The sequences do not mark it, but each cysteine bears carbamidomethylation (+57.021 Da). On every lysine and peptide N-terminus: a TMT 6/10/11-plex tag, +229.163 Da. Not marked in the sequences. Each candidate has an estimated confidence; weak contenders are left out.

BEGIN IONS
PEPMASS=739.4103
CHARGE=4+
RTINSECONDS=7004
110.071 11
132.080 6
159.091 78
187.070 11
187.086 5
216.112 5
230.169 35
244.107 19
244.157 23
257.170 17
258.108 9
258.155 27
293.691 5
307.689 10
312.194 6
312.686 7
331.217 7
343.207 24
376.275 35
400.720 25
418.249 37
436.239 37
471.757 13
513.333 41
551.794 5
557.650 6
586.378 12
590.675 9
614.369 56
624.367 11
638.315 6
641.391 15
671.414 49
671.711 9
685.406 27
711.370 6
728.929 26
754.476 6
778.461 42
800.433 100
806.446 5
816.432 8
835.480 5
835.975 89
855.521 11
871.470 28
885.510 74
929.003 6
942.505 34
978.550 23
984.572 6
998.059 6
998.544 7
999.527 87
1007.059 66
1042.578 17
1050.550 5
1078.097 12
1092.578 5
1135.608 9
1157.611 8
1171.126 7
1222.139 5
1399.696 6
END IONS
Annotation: 376.275 = y1 +K, 513.333 = y2 +H, 257.170 = y2++, 641.391 = y3 +Q, 754.476 = y4 +L, 855.521 = y5 +T, 984.572 = y6 +E, 671.414 = y7++ +K, 728.929 = y8++ +D, 778.461 = y9++ +V, 835.975 = y10++ +D, 557.650 = y10+++, 885.510 = y11++ +V, 590.675 = y11+++, 978.550 = y12++ +W, 1007.059 = y13++ +G, 671.711 = y13+++, 1042.578 = y14++ +A, 1078.097 = y15++ +A, 1135.608 = y16++ +D, 1171.126 = y17++ +A, 331.217 = b1 +T, 418.249 = b2 +S, 614.369 = b4 +PV, 685.406 = b5 +A, 800.433 = b6 +D, 871.470 = b7 +A, 942.505 = b8 +A, 999.527 = b9 +G, 1399.696 = b12 +WVD, 1050.550 = b16++, 1157.611 = b18++ +TL, 624.367 = y3-NH3, 312.686 = y3-NH3++, 998.059 = y13-H2O++, 998.544 = y13-NH3++, 586.378 = a4, 187.070 = internal AD, 216.112 = internal GW-CO, 244.107 = internal GW, 258.108 = internal ADA, 110.071 = immonium H, 159.091 = immonium W, 230.169 = cleaved tag
Putative peptide: TSPVADAAGWVDVDKETLQHK
Match confidence: firm
Modified residues: only the fixed ones
Calculated mass: 2953.6118 Da
Mass error: +0.1 ppm
Intensity explained: 84%
Backbone bonds with an ion: 19 of 20
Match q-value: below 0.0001
Protein: FAD/NAD(P)-binding domain-containing protein (CBLIF, A0ABI7X8H4)
Position in protein: 383-403
Organism: Felis catus
Stretches of unproven order: P3-V4

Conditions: Source organism: Felis catus. The sample: material: kidney cortex. Digested with trypsin. Data acquired on Orbitrap Fusion Lumos.